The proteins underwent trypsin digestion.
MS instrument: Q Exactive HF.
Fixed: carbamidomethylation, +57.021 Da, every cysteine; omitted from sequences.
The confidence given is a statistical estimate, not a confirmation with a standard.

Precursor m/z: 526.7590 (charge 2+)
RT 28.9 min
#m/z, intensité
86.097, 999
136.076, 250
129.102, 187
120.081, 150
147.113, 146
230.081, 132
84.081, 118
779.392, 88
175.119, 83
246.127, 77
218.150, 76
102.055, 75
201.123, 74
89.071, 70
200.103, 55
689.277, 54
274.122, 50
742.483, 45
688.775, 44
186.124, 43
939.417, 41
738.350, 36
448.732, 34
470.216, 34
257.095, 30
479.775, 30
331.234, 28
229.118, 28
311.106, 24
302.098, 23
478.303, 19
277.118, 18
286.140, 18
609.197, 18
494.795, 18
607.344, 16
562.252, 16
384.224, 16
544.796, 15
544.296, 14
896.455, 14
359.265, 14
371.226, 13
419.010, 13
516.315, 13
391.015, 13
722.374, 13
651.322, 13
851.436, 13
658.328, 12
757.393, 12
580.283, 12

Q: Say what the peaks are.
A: 147.113 y1 +K; 218.150 y2 +A; 331.234 y3 +I; 478.303 y4 +F; 607.344 y5 +E; 722.374 y6 +D; 779.392 y7 +G; 939.417 y8 +C; 470.216 y8++; 274.122 b2 +LC; 129.102 y1-H2O; 201.123 y2-NH3; 246.127 a2; 277.118 EF internal; 302.098 GDE internal; 84.081 Imm-K-NH3; 86.097 Imm-L/I; 102.055 Imm-E; 120.081 Imm-F

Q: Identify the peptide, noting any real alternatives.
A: LCGDEFIAK
Assignment confidence: 0.99

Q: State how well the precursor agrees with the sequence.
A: Theoretical m/z = 526.7577, thus error = +2.5 ppm.